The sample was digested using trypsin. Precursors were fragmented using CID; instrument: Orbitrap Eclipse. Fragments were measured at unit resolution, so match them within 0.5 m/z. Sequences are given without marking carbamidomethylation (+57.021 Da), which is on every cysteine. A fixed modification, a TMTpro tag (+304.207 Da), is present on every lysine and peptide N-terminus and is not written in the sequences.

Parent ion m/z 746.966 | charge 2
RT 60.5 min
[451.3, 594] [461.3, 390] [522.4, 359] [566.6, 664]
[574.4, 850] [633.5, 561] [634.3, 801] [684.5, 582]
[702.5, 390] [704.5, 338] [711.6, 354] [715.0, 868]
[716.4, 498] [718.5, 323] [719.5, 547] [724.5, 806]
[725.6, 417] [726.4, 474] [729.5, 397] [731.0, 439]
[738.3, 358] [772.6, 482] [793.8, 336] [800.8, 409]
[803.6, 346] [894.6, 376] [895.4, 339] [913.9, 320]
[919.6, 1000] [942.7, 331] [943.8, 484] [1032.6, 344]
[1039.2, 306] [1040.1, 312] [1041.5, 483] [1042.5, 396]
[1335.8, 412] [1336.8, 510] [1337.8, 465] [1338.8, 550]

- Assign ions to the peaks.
    451.3 y1
  461.3 b2
  566.6 y7(2+)
  574.4 b3
  738.3 precursor-H2O(2+)
  919.6 y5
  1032.6 y6

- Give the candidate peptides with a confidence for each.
  GVIPELEK
Match confidence: 0.99

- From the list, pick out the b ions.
  b2 and b3.

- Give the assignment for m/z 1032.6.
  m/z 1032.6: y6, the last 6 residues (IPELEK), charge 1+.